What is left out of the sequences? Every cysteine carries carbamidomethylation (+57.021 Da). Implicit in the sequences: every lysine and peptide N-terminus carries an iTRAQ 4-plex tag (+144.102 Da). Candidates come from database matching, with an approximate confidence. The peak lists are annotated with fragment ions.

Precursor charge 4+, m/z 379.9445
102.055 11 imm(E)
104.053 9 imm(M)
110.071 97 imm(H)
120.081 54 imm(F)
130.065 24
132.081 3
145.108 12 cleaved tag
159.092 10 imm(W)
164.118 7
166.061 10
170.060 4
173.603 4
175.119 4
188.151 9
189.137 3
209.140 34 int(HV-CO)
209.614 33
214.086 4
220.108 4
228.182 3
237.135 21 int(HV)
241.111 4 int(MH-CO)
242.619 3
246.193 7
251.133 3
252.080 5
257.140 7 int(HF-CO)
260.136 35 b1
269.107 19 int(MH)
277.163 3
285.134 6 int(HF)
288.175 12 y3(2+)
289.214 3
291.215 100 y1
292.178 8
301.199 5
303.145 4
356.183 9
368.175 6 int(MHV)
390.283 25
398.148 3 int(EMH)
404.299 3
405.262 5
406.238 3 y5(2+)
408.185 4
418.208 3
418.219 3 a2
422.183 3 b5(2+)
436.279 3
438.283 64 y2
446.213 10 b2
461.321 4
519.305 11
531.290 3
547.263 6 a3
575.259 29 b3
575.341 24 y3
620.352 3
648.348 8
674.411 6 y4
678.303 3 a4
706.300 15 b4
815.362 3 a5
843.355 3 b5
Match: DWEMHVHFK
Confidence in the match: firm
Molecular formula: C65[13C]6H101N17[15N]2O16S
Error: -3.1 ppm
Explained intensity: 73%
Backbone bonds with an ion: 8 of 8
Organism: Mus musculus
Neutral mass: 1515.749 Da
Order not shown by the fragments: none

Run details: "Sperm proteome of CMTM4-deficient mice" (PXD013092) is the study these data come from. In terms of species, the sample is from Mus musculus. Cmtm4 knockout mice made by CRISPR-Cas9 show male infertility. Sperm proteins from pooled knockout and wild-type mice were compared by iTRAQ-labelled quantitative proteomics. Digestion protease: trypsin. Instrument | Q Exactive.